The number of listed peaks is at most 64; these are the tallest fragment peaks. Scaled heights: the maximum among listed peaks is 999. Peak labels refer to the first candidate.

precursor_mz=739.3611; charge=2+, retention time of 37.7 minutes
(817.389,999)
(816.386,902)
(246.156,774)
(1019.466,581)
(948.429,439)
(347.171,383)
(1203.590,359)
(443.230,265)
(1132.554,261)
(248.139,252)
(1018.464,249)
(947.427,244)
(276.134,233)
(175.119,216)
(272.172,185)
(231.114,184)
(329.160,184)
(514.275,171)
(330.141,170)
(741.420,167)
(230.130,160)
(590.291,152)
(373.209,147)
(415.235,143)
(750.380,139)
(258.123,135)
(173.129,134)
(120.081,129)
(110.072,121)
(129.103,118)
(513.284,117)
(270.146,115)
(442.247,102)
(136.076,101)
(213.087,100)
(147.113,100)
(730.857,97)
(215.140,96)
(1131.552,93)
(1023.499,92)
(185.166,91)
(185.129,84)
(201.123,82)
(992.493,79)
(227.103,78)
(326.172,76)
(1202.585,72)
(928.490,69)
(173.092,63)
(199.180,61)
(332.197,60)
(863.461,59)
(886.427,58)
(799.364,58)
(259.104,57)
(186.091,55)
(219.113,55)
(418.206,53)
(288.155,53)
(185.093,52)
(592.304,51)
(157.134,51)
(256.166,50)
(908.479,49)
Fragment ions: 175.119 -> y1+, 246.156 -> y2+, 418.206 -> y4+, 590.291 -> y6+, 816.386 -> y8+, 947.427 -> y9+, 1018.464 -> y10+, 1131.552 -> y11+, 1202.585 -> y12+, 276.134 -> b2+, 347.171 -> b3+, 799.364 -> y8-NH3+, 258.123 -> b2-H2O+, 329.160 -> b3-H2O+, 442.247 -> b4-H2O+, 443.230 -> b4-NH3+, 513.284 -> b5-H2O+, 248.139 -> a2+, 157.134 -> internal-AL-CO, 173.092 -> internal-AT, 185.129 -> internal-AL, 219.113 -> internal-FA, 227.103 -> internal-PE, 256.166 -> internal-ALA, 332.197 -> internal-FAL, 120.081 -> imm F
Suggested sequence: QFALAMPEATGDAR
Reliability: 99%
Not ruled out: none
Error: +3.1 ppm; Neutral mass: 1476.708 Da

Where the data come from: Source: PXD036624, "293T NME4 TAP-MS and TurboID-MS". The sample was taken from Homo sapiens. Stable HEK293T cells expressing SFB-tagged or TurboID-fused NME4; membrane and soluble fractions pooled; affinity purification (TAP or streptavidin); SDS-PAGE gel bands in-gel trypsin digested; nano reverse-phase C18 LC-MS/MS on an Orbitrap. Sample details: strain: HEK293T; material: cells; treatment: bait: NME4. For digestion, trypsin was used. Instrument: Q Exactive HF; fragmentation: HCD.